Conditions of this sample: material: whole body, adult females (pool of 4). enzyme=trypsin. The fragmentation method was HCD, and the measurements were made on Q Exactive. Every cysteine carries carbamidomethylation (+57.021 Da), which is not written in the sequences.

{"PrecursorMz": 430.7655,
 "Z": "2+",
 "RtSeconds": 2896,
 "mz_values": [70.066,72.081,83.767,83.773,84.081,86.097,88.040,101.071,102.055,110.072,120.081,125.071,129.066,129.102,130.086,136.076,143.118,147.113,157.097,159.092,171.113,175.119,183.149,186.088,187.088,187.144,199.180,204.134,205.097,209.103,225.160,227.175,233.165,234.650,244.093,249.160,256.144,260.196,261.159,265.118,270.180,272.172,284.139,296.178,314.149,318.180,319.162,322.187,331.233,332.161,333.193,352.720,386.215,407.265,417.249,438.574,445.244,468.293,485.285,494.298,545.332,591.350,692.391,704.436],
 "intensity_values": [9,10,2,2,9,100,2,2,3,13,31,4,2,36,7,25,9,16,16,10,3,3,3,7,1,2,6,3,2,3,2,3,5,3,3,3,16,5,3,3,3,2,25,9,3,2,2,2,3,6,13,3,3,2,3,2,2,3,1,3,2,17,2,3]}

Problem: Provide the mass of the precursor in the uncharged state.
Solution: 859.516 Da, the result of (m/z minus 1.00728) times 2.

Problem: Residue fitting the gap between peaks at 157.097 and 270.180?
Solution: That is a gap of 113.083, so it matches leucine or isoleucine (L/I) (residue mass 113.084).

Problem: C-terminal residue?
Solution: K, lysine.

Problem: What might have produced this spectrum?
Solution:
1) GVLPSFLK	99%

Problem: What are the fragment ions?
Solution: 70.066: P immonium, 72.081: V immonium, 84.081: K-NH3 immonium, 86.097: L/I immonium, 120.081: F immonium, 129.102: a2, 130.086: y1-NH3, 147.113: y1, 157.097: b2, 233.165: int(FL-CO), 260.196: y2, 261.159: int(FL), 270.180: b3, 296.178: y5++, 314.149: int(PSF-H2O), 332.161: int(PSF), 352.720: y6++, 407.265: y3, 445.244: int(LPSF), 494.298: y4, 591.350: y5, 704.436: y6